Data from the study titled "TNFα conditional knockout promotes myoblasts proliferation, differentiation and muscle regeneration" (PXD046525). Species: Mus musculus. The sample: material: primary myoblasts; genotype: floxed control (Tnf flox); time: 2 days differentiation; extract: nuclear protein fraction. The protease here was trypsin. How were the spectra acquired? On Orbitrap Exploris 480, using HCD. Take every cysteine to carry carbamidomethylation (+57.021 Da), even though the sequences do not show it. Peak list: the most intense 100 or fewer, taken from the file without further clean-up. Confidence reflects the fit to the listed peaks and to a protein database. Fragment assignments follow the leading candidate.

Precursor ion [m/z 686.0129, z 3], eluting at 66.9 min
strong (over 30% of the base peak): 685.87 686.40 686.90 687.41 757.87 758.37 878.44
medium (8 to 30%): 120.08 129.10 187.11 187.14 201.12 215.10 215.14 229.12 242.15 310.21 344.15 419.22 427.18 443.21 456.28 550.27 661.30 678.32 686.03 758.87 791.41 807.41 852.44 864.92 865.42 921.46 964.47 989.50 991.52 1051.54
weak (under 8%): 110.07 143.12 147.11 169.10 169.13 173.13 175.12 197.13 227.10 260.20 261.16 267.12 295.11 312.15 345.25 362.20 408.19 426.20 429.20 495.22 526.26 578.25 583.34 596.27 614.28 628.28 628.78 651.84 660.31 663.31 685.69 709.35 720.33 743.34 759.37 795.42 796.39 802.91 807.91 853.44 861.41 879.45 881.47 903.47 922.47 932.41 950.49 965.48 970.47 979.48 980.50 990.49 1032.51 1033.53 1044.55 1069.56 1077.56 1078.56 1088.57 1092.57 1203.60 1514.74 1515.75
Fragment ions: 147.11 = y1; 260.20 = y2; 583.34 = y4; 795.42 = y6; 852.44 = y7; 989.50 = y8; 1088.57 = y9; 1203.60 = y10; 651.84 = y11^2; 709.35 = y12^2; 1514.74 = y13; 757.87 = y13^2; 807.41 = y14^2; 864.92 = y15^2; 921.46 = y16^2; 215.10 = b2; 443.21 = b4; 129.10 = y1-H2O; 970.47 = y17-NH3^2; 187.11 = a2; 312.15 = internal DVP; 344.15 = internal DID; 429.20 = internal DVDV; 663.31 = internal PDVDVH; 110.07 = imm(H); 758.37 = y13^2 isotope; 758.87 = y13^2 2nd isotope; 807.91 = y14^2 isotope; 853.44 = y7 isotope; 865.42 = y15^2 isotope; 990.49 = y8 isotope; 1515.75 = y13 isotope
Proposed sequence: VDIDVPDVDVHGPDWHLK, 0.99
Molecular formula: C93H138N24O29 | Calculated mass: 2055.0062 Da | Intensity explained: 30% | Bonds covered: 14 of 17 | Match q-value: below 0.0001 | Measured neutral mass: 2055.017 Da | Order not fixed by the main ion series: V1-D2, P13-D14, W15-H16